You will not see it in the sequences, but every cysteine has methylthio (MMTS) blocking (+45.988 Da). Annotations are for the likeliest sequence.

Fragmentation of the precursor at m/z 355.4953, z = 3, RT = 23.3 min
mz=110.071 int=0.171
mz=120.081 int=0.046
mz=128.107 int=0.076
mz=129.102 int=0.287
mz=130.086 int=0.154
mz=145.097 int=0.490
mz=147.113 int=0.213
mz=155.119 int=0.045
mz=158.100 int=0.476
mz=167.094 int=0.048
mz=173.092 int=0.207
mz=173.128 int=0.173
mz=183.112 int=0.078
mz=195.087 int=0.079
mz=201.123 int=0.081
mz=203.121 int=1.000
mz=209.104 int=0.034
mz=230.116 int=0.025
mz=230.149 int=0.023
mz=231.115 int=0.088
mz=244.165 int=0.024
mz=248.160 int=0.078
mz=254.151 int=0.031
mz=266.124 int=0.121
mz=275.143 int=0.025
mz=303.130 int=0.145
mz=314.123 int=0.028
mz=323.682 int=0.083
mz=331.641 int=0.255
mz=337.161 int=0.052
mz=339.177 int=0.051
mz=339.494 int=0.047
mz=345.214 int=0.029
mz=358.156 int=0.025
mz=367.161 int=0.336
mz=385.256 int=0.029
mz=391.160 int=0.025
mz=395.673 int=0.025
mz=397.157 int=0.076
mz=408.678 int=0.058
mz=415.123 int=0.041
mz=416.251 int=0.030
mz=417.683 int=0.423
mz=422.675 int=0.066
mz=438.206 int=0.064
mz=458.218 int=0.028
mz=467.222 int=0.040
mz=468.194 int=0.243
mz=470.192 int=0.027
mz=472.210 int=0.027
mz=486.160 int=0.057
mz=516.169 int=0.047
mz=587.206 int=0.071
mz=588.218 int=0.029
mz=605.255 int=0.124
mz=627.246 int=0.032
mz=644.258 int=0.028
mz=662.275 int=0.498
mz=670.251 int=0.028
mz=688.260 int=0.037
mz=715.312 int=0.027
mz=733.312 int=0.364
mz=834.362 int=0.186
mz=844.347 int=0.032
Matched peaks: 147.113 y1+, 248.160 y2+, 397.157 y3+, 468.194 y4+, 605.255 y5+, 303.130 y5++, 662.275 y6+, 331.641 y6++, 733.312 y7+, 367.161 y7++, 834.362 y8+, 417.683 y8++, 467.222 y9++, 231.115 b2+, 129.102 y1-H2O+, 130.086 y1-NH3+, 230.149 y2-H2O+, 358.156 y7-H2O++, 408.678 y8-H2O++, 203.121 a2+, 145.097 int(TA-CO), 167.094 int(GH-CO), 173.092 int(TA), 173.128 int(VT-CO), 183.112 int(VT-H2O), 195.087 int(GH), 201.123 int(VT), 209.104 int(HA), 230.116 int(TAG), 266.124 int(AGH), 337.161 int(AGHA), 415.123 int(GHAC), 110.071 imm(H)
Best candidate: MVTAGHACTK, firm
Molecular formula: C42H73N13O13S3 | Precursor mass error: +2.6 ppm | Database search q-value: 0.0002 | From protein: Fructose-bisphosphate aldolase (Aldob, F7FHU2) | Taxon: Rattus norvegicus | Measured neutral mass: 1063.464 Da | Residues the ladder does not order: none

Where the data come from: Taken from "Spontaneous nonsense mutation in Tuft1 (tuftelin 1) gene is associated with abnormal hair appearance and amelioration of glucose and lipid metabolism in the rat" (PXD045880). Source organism: Rattus norvegicus. Experimental condition: strain: BXH6 recombinant inbred; material: liver; genotype: Tuft1 nonsense mutant. The protease used was trypsin. Acquired on Orbitrap Exploris 480 with HCD.